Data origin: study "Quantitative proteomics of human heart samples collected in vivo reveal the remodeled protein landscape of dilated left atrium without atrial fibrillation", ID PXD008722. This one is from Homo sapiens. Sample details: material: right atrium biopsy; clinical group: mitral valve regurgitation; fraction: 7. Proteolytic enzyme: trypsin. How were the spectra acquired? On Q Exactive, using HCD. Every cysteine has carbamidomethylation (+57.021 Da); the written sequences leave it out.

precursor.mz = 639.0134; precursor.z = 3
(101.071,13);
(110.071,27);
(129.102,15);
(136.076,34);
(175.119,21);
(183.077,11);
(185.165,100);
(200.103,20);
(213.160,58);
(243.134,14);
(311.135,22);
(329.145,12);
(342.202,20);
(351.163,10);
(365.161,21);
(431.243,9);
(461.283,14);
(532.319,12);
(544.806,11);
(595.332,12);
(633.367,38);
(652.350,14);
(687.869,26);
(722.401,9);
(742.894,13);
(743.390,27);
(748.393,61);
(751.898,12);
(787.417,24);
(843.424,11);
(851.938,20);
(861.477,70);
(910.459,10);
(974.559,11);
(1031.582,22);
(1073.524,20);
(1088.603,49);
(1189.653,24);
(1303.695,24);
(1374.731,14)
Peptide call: VLEAQANTGGIIDTATGKR
Reliability: 0.99
Molecular formula: C80H139N25O29
Precursor mass error: +0.7 ppm
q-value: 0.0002
Source protein: Microtubule-actin cross-linking factor 1, isoforms 1/2/3/4/5 (MACF1, Q9UPN3)
Protein's organism: Homo sapiens
Measured neutral mass: 1914.018 Da
Peaks accounted for:
ion	m/z
Imm-Q	101.071
y1	175.119
a2	185.165
internal AQ	200.103
b2	213.160
internal LE	243.134
internal EAQ-18	311.135
internal EAQ	329.145
b3	342.202
y8(2+)	431.243
y4	461.283
y5	532.319
y11(2+)	544.806
y12(2+)	595.332
y6	633.367
y13(2+)	652.350
y14(2+)	687.869
y15-18(2+)	742.894
y15-17(2+)	743.390
y7	748.393
y15(2+)	751.898
y16(2+)	787.417
y17-17(2+)	843.424
y17(2+)	851.938
y8	861.477
y9	974.559
y10	1031.582
y11	1088.603
y12	1189.653
y13	1303.695
y14	1374.731